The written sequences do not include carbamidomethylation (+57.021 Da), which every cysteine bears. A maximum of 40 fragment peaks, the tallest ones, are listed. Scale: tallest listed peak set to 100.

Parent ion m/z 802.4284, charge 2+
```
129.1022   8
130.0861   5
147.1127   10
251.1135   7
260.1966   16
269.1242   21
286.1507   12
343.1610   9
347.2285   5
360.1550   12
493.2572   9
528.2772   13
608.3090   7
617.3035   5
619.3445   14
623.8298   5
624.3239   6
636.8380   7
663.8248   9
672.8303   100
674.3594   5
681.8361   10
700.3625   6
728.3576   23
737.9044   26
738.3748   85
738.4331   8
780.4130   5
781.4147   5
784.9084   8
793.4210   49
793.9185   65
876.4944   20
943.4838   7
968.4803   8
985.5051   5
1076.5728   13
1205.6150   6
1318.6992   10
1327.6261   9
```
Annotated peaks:
129.1022: y1-H2O
130.0861: y1-NH3
147.1127: y1
260.1966: y2
269.1242: b2-NH3
286.1507: b2
360.1550: int(PFD)
493.2572: b8(2+)
528.2772: b4
619.3445: y5
663.8248: b11-H2O(2+)
672.8303: b11(2+)
700.3625: a6
728.3576: b6
737.9044: y12(2+)
793.4210: parent-H2O(2+)
793.9185: parent-NH3(2+)
876.4944: y7
968.4803: b8-NH3
985.5051: b8
1076.5728: y9
1205.6150: y10
1318.6992: y11
1327.6261: b11-NH3
Rank 1: ERLEAQ[Deamidated]TRPFDLK (prob. 0.99)
Formula: C70H114N20O23
Theoretical neutral mass: 1602.8366 Da

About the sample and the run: Organism: Homo sapiens. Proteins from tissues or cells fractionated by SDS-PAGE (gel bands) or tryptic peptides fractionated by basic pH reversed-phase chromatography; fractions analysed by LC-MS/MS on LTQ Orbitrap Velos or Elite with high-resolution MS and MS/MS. Sample conditions: clinical group: histologically normal; time: adult; material: heart; extract: basic reversed-phase peptide fractionation; method: basic reversed-phase fractionation, LTQ Orbitrap Velos; fraction: 01. The enzyme used for digestion was trypsin. Frag. method: HCD.